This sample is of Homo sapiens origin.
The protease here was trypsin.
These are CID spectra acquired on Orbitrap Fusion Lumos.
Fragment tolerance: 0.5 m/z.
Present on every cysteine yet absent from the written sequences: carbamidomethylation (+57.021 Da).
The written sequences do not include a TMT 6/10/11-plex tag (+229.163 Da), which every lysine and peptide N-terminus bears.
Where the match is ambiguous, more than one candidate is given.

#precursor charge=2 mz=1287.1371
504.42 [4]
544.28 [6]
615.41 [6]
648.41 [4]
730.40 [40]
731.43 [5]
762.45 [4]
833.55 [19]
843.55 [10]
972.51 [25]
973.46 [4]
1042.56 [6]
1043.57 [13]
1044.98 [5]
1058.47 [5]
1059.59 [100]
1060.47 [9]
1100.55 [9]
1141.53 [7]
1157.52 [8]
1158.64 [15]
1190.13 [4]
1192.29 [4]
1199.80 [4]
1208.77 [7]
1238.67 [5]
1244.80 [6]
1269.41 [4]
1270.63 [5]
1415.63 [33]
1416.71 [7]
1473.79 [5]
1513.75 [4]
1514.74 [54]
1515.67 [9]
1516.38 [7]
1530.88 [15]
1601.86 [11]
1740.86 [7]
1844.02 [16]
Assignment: GQEADLEAGGEEVPEANGSAGK (99%)
PTMs: only the fixed ones
Elemental formula: C101[13C]8H175N27[15N]2O42
Bonds covered: 14 of 21
Source protein: Cell growth-regulating nucleolar protein (LYAR, Q9NX58)
Residues: 226-247
Organism: Homo sapiens
Observed mass: 2572.260 Da
Assigned peaks:
mz,ion
1059.59,y9
1514.74,b13
730.40,b5
1415.63,b12
972.51,b7
833.55,y7
1844.02,y17
1530.88,y14
1158.64,y10
1043.57,b8
1601.86,y15
843.55,b6
1060.47,y9 isotope
1515.67,b13 isotope
1100.55,b9
1157.52,b10
1740.86,b15
1042.56,y9-17
544.28,b3
615.41,b4
1473.79,y13
731.43,b5 isotope
1270.63,y11-17
973.46,b7 isotope
504.42,y3
762.45,y6
648.41,y5
1513.75,y14-17